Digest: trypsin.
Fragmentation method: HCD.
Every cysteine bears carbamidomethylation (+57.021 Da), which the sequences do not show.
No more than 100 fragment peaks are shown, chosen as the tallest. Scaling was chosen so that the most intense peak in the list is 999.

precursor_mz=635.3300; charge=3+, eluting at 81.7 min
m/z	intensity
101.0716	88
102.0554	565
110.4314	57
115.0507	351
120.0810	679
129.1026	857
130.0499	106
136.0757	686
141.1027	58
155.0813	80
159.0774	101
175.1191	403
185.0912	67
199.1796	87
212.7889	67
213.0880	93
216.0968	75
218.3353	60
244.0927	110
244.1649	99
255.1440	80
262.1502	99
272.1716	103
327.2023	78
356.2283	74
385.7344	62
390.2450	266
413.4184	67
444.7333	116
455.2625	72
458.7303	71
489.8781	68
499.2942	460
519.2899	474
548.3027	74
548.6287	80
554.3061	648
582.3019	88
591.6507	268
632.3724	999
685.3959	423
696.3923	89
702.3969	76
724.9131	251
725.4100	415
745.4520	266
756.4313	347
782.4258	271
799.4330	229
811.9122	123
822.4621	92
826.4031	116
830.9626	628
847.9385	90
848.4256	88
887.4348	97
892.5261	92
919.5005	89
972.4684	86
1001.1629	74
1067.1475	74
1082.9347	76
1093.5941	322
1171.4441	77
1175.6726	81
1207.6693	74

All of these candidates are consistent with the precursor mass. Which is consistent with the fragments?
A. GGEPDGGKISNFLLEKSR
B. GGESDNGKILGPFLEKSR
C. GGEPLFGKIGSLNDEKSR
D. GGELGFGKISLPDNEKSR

Candidate A. Matched b and y ions: 14 for A, 8 for B, 8 for C and 7 for D.

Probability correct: 0.90
Peak identities: 102.0554 immonium E, 115.0507 b2, 120.0810 immonium F, 175.1191 y1, 216.0968 a3, 244.0927 b3, 262.1502 y2, 356.2283 internal GGKI, 390.2450 y3, 519.2899 y4, 554.3061 y15^3+, 632.3724 y5, 696.3923 y12^2+, 724.9131 y13^2+, 725.4100 y13^2+ iso1, 745.4520 y6, 782.4258 y14^2+, 830.9626 y15^2+, 892.5261 y7, 1093.5941 y9